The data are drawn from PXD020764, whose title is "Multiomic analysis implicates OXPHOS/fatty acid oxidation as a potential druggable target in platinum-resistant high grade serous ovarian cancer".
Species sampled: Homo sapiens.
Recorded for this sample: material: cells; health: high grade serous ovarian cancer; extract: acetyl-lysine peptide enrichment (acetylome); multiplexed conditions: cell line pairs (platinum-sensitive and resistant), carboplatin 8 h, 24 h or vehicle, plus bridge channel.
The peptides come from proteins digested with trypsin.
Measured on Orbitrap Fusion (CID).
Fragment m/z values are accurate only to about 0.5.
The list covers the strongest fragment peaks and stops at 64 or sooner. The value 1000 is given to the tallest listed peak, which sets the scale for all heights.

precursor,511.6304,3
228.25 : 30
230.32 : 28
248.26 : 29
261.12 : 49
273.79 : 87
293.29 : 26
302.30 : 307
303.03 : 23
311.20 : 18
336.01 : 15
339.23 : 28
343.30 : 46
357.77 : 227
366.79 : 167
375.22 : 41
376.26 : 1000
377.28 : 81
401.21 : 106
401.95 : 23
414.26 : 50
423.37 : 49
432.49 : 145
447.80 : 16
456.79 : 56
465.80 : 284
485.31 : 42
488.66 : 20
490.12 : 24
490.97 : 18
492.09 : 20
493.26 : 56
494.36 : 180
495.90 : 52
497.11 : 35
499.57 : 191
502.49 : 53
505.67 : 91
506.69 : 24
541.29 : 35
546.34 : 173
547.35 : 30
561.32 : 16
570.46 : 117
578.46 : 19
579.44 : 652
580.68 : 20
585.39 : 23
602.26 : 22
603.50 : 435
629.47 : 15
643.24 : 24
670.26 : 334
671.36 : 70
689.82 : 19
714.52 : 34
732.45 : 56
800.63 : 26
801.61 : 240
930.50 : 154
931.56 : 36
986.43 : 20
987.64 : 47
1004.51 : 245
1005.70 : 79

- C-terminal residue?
  K, lysine.

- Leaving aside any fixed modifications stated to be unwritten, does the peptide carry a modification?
  Yes, this peptide has a TMT 6/10/11-plex tag on the N-terminus, acetylation on K8 and a TMT 6/10/11-plex tag on K9.

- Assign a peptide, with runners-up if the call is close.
  (tmt)-LPTEMEGK(ac)K(tmt) (prob. 0.99)

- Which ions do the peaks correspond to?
  y1 +K(tmt) at 376.26, y2 +K(ac) at 546.34, y2^2+ at 273.79, y3 +G at 603.50, y3^2+ at 302.30, y4 +E at 732.45, y4^2+ at 366.79, y5^2+ +M at 432.49, b1 +(tmt)-L at 343.30, b3 +PT at 541.29, b4 +E at 670.26, b5^2+ +M at 401.21, b6 +E at 930.50, b6^2+ at 465.80, b7 +G at 987.64, b7^2+ at 494.36, b8^2+ +K(ac) at 579.44, y3-H2O at 585.39, y4-H2O^2+ at 357.77, b6-H2O^2+ at 456.79, b7-H2O^2+ at 485.31, b8-H2O^2+ at 570.46, precursor-H2O^3+ at 505.67, y1 M+1 at 377.28, b4 M+1 at 671.36, b6 M+1 at 931.56

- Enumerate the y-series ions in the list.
  y1, y2, y3, y4 and y5.

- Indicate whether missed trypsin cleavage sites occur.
  No site was missed.

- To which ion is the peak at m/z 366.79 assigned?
  m/z 366.79: y4^2+, the last 4 residues (EGKK), charge 2+.